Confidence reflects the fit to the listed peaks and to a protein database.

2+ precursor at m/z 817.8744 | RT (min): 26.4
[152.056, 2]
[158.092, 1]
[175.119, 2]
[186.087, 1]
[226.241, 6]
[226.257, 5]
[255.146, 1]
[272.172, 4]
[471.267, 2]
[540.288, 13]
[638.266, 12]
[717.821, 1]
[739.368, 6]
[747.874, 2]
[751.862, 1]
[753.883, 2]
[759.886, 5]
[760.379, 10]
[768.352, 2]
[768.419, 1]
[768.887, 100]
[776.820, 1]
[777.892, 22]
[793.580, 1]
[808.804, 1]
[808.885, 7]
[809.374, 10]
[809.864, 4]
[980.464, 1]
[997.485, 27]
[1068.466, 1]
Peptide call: SLNRS[Phospho]PPSYGSHPR
Certainty: 90%
Formula: C66H104N23O24P | Calculated mass: 1633.7362 Da | Share of listed intensity explained: 64% | Cleavages seen: 5 of 13 | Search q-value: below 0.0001 | Neutral mass: 1633.734 Da
Identified fragments: 768.89 -> precursor-H3PO4++, 997.49 -> y_9, 540.29 -> b_5-H3PO4, 638.27 -> b_5, 272.17 -> y_2, 471.27 -> b_4, 175.12 -> y_1, 158.09 -> y_1-NH3, 255.15 -> y_2-NH3, 980.46 -> y_9-NH3, 717.82 -> y_12++

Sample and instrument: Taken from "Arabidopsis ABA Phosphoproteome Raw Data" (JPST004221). Sample: Arabidopsis thaliana. Conditions of this sample: strain: Col-0; genotype: wild type; material: root; treatment: abscisic acid (ABA); dose: 50 µM; time: 0 min; extract: phosphopeptide enrichment (HAMMOC). The proteins were cleaved with trypsin. The fragmentation method was HCD, and the measurements were made on Q Exactive.